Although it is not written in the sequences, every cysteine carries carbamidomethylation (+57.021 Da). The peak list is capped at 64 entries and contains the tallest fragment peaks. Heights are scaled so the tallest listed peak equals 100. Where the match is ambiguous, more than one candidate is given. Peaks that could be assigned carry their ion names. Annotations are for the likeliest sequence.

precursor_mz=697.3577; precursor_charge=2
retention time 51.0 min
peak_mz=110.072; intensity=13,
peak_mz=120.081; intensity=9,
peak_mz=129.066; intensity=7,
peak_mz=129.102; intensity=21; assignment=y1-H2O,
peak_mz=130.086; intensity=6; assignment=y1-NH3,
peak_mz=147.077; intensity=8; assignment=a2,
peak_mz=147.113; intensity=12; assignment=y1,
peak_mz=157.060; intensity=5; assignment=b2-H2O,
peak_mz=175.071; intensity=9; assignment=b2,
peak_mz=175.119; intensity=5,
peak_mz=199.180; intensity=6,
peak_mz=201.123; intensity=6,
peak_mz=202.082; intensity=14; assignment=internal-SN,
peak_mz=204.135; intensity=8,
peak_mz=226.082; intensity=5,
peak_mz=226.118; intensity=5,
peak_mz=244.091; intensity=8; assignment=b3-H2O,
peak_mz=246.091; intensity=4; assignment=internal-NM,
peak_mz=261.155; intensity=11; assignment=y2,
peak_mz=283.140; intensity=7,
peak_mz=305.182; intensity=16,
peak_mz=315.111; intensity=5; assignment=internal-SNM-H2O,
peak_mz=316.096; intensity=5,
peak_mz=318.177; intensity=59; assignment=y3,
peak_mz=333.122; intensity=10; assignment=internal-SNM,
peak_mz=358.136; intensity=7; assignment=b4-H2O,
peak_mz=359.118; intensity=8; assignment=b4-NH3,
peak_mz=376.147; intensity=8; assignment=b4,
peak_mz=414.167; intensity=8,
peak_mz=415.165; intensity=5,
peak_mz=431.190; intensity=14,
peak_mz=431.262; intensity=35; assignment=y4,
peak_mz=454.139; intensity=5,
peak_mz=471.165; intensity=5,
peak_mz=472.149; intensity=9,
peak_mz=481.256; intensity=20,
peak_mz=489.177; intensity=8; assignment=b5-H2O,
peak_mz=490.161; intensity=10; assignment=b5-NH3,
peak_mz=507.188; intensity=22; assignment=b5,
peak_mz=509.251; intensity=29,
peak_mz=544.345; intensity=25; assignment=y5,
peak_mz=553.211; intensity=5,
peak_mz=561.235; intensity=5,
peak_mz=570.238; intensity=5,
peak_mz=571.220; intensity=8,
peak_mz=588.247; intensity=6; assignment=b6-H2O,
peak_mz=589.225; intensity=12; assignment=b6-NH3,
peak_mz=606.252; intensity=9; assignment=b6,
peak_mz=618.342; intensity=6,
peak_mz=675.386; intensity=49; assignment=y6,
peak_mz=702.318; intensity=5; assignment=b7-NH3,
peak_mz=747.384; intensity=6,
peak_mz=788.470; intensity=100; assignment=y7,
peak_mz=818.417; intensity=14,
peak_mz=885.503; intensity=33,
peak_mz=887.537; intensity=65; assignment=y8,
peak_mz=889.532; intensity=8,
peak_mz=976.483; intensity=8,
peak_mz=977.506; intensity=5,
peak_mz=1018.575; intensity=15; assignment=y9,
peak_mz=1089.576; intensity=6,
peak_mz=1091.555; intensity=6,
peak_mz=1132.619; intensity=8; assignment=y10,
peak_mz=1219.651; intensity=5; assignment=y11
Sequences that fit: {"SSSNMVIMLIGNK": "fairly confident"}
Theoretical neutral mass: 1392.7105 Da | Matched intensity: 65% | Species: Homo sapiens | Observed mass: 1392.701 Da | Stretches of unproven order: none

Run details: This one is from Homo sapiens. Fragmented using HCD.